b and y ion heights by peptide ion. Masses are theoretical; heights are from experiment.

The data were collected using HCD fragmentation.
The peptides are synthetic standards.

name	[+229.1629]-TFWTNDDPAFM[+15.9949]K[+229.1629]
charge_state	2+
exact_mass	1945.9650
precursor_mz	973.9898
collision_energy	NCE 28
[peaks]
838.469 / 1000 "y5"
1109.510 / 970 "b7"
994.483 / 450 "b6"
478.286 / 360 "b2"
331.218 / 290 "b1"
664.366 / 270 "b3"
953.496 / 270 "y6"
376.276 / 260 "y1"
765.413 / 150 "b4"
523.311 / 110 "y2"
670.380 / 80 "y3"
879.456 / 80 "b5"
1283.614 / 70 "y9"
1277.600 / 50 "b9"
1424.668 / 40 "b10"
1469.693 / 40 "y10"
1068.523 / 30 "y7"
1616.762 / 30 "y11"
741.417 / 20 "y4"
642.311 / 10 "y9(2+)"
808.884 / 10 "y11(2+)"
//

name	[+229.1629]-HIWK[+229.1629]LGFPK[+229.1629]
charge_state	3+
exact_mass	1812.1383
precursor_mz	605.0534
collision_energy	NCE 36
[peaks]
473.328 / 1000 "y2"
667.423 / 778 "y7(2+)"
367.229 / 667 "b1"
723.966 / 667 "y8(2+)"
677.418 / 444 "y4"
480.313 / 333 "b2"
512.329 / 333 "b4(2+)"
568.871 / 333 "b5(2+)"
597.382 / 333 "b6(2+)"
670.916 / 333 "b7(2+)"
790.502 / 333 "y5"
376.276 / 222 "y1"
574.384 / 222 "y6(2+)"
620.397 / 111 "y3"
//

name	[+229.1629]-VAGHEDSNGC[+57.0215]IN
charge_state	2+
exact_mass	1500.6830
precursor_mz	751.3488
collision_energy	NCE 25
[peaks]
628.780 / 1000 "b10(2+)"
685.322 / 800 "b11(2+)"
548.765 / 110 "b9(2+)"
520.254 / 60 "b8(2+)"
838.426 / 60 "b6"
246.145 / 50 "y2"
594.356 / 50 "b4"
723.399 / 50 "b5"
1039.501 / 50 "b8"
925.458 / 40 "b7"
329.239 / 30 "b1"
406.175 / 30 "y3"
463.197 / 30 "y4"
1096.522 / 30 "b9"
400.276 / 20 "b2"
577.240 / 20 "y5"
664.272 / 20 "y6"
779.299 / 20 "y7"
1256.553 / 20 "b10"
133.061 / 10 "y1"
419.716 / 10 "b6(2+)"
457.297 / 10 "b3"
//

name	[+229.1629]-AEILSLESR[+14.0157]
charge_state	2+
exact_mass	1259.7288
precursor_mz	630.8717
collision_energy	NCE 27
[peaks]
276.167 / 1000 "y2"
985.577 / 270 "b7"
189.135 / 150 "y1"
430.250 / 150 "b2"
301.207 / 120 "b1"
543.334 / 110 "b3"
656.418 / 90 "b4"
743.450 / 60 "b5"
831.493 / 60 "y7"
605.325 / 50 "y5"
718.409 / 50 "y6"
1072.609 / 50 "b8"
856.534 / 40 "b6"
960.536 / 40 "y8"
405.209 / 10 "y3"
518.293 / 10 "y4"
//